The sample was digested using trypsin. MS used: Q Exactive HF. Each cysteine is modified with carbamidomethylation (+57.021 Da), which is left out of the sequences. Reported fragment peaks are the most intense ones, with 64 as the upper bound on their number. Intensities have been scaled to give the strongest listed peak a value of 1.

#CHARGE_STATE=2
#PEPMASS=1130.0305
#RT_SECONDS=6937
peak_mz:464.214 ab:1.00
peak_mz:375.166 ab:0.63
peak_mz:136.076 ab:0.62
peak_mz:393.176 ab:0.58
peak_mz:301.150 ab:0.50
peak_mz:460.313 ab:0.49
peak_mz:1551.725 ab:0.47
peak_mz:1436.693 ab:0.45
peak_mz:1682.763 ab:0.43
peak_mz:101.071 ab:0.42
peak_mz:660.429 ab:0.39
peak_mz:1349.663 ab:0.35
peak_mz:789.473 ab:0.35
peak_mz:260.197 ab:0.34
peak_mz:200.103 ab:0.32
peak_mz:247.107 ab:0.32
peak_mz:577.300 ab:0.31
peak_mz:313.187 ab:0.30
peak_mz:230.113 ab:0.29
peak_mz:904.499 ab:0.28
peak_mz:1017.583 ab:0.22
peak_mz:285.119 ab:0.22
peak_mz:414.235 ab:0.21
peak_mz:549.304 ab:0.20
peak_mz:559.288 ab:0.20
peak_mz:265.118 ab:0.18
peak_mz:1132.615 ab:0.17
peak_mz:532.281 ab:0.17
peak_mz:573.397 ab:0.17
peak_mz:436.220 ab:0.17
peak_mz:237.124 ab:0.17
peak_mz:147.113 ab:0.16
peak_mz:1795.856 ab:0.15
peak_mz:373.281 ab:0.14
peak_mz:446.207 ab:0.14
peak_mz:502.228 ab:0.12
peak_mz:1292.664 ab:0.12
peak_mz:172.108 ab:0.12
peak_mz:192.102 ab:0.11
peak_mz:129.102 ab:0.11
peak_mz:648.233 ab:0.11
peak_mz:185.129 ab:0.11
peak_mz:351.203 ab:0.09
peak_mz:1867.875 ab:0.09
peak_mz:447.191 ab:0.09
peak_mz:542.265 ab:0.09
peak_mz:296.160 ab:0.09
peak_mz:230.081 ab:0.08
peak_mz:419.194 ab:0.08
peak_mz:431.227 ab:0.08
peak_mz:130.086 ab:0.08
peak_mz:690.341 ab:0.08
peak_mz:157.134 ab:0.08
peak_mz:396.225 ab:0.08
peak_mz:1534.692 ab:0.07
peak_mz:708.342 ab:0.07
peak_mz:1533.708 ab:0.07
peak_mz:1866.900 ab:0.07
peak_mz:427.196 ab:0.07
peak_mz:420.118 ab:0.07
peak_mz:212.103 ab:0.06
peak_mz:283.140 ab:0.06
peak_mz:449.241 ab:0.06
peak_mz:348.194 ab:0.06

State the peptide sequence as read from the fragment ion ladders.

Precursor (2+) at m/z 1130.0305: neutral mass 2258.046 Da.

y series, read from the C-terminus, beginning at water plus a proton (19.018):
y1 147.113: +128.095 = K
y2 260.197: +113.084 = L/I
y3 373.281: +113.084 = L/I
y4 460.313: +87.032 = S
y5 573.397: +113.084 = L/I
y6 660.429: +87.032 = S
y7 789.473: +129.044 = E
y8 904.499: +115.026 = D
y9 1017.583: +113.084 = L/I
y10 1132.615: +115.032 = D
y12 1349.663: +217.048 = a gap consistent with C(+57.02) + G
y13 1436.693: +87.030 = S
y14 1551.725: +115.032 = D
y15 1682.763: +131.038 = M
y16 1795.856: +113.093 = L/I
The gap from the last y ion to the whole peptide (MH+) is 463.20, which corresponds to residues not identified by this step

In the b series, reading runs from the N-terminus and begins at a proton (1.007):
b2 265.118: +264.111 = a gap consistent with T + Y
b3 393.176: +128.058 = Q
b4 464.214: +71.038 = A
b5 577.300: +113.086 = L/I
b6 708.342: +131.042 = M

Sequence with mass gaps: [264.111]QALMDS[217.048]DLDESLSLLK. L is written for L/I.

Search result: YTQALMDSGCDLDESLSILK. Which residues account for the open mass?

The gap of 264.111 is YT, calculated 264.111.
The gap of 217.048 is GC(+57.02), calculated 217.052.
Peptide mass: 2258.045 Da (calculated).

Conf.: 0.99
Fragment matches: 147.113 -> y_1, 260.197 -> y_2, 373.281 -> y_3, 460.313 -> y_4, 573.397 -> y_5, 660.429 -> y_6, 789.473 -> y_7, 904.499 -> y_8, 1017.583 -> y_9, 1132.615 -> y_10, 1349.663 -> y_12, 1436.693 -> y_13, 1551.725 -> y_14, 1682.763 -> y_15, 1795.856 -> y_16, 265.118 -> b_2, 393.176 -> b_3, 464.214 -> b_4, 577.300 -> b_5, 708.342 -> b_6, 129.102 -> y_1-H2O, 130.086 -> y_1-NH3, 1533.708 -> y_14-H2O, 1534.692 -> y_14-NH3, 247.107 -> b_2-H2O, 375.166 -> b_3-H2O, 446.207 -> b_4-H2O, 447.191 -> b_4-NH3, 559.288 -> b_5-H2O, 237.124 -> a_2, 436.220 -> a_4, 549.304 -> a_5, 157.134 -> AL-CO internal, 172.108 -> QA-CO internal, 185.129 -> AL internal, 200.103 -> QA internal, 212.103 -> TQ-H2O internal, 230.113 -> TQ internal, 283.140 -> TQA-H2O internal, 301.150 -> TQA internal, 313.187 -> QAL internal, 414.235 -> TQAL internal, 420.118 -> DSGC internal, 101.071 -> imm(Q), 136.076 -> imm(Y)